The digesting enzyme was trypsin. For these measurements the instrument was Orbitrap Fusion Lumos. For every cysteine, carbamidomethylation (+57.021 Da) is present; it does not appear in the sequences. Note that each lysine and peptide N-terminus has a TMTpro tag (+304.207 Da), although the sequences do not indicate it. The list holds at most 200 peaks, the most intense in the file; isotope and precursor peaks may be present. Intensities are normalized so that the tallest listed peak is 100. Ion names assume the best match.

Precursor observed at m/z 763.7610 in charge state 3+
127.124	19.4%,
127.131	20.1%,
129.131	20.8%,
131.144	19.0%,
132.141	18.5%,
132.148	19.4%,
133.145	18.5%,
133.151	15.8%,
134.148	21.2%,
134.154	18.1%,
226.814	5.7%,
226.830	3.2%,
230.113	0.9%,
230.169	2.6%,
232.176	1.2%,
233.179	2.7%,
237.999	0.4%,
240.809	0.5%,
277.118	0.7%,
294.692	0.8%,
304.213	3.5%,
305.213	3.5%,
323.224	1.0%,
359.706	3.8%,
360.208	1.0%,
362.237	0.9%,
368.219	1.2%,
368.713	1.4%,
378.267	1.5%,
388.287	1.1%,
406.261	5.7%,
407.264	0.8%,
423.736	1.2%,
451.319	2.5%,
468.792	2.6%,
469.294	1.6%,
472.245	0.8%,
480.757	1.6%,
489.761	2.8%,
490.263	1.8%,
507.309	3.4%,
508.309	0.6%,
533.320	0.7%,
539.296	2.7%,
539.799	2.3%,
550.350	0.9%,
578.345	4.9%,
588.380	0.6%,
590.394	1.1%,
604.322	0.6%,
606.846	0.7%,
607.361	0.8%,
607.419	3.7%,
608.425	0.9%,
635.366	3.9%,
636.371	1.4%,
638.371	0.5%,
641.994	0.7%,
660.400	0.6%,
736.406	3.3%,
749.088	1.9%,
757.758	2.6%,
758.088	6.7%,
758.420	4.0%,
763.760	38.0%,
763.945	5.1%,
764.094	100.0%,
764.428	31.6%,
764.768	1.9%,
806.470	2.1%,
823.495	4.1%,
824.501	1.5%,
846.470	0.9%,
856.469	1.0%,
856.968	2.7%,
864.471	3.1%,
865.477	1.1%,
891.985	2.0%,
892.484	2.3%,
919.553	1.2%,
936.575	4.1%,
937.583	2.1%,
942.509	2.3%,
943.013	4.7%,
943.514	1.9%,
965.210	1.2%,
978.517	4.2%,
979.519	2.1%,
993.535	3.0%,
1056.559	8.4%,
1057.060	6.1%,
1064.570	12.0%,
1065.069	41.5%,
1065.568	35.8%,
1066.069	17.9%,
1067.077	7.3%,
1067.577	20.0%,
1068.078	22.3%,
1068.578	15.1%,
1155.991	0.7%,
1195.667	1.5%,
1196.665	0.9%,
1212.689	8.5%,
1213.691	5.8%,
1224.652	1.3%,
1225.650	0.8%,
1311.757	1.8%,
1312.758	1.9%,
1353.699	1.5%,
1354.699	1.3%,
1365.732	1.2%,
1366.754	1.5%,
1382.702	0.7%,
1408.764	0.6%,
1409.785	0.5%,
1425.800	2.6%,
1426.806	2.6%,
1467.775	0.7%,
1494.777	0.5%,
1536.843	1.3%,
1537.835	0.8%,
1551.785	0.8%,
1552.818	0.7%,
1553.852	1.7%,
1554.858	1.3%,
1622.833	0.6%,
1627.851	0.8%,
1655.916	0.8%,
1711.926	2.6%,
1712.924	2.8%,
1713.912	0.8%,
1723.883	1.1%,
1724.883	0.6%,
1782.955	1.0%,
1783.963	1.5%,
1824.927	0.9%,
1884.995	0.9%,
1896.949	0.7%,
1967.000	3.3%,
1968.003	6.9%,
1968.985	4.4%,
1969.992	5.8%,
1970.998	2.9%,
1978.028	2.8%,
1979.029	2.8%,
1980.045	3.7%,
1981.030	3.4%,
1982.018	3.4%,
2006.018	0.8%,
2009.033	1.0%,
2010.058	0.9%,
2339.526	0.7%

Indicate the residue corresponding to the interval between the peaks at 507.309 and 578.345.
Taking the difference yields 71.036, in agreement with alanine (A), residue mass 71.037.

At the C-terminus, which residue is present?
Arginine (R)

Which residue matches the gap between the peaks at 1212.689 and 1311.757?
A residue mass of 99.068, that of valine (V), matches the observed gap of 99.068.

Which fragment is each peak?
127.124,reporter ion
127.131,reporter ion
129.131,reporter ion
131.144,reporter ion
132.141,reporter ion
132.148,reporter ion
133.145,reporter ion
133.151,reporter ion
134.148,reporter ion
134.154,reporter ion
230.113,internal TAG
304.213,y2^2
305.213,whole tag
378.267,a1
406.261,b1
407.264,b1 iso1
468.792,y5^2
469.294,y5^2 iso1
507.309,b2
508.309,b2 iso1
550.350,a3
578.345,b3
590.394,y2-17
606.846,y7^2
607.419,y2
608.425,y2 iso1
635.366,b4
636.371,b4 iso1
757.758,prec-18^3
758.088,prec-17^3
758.420,prec-17^3 iso1
763.760,prec^3
764.094,prec^3 iso1
764.428,prec^3 iso2
764.768,prec^3 iso3
806.470,y4-17
823.495,y4
824.501,y4 iso1
846.470,b6-18
856.469,y12^2
864.471,b6
865.477,b6 iso1
891.985,y13^2
892.484,y13^2 iso1
919.553,y5-17
936.575,y5
937.583,y5 iso1
942.509,y14^2
943.013,y14^2 iso1
943.514,y14^2 iso2
978.517,b7
979.519,b7 iso1
1195.667,y7-17
1196.665,a9
1212.689,y7
1213.691,y7 iso1
1224.652,b9
1225.650,b9 iso1
1311.757,y8
1312.758,y8 iso1
1353.699,b10
1354.699,b10 iso1
1408.764,y9-17
1425.800,y9
1426.806,y9 iso1
1536.843,y10-17
1537.835,y10-17 iso1
1553.852,y10
1554.858,y10 iso1
1711.926,y12
1712.924,y12 iso1
1782.955,y13
1783.963,y13 iso1

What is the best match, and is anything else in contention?
TTAGTQNVFEISEKR
Confidence in the match: high
Also possible: none in contention

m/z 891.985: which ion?
You are looking at y13^2 at m/z 891.985, which corresponds to the last 13 residues (AGTQNVFEISEKR), charge 2+.

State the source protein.
DUF4340 domain-containing protein (Bd1026, Q6MP40), residues 124 to 138.

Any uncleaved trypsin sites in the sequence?
The peptide has 1, after K14.

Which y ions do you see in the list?
y2, y4, y5, y7, y8, y9, y10, y12, y13 and y14.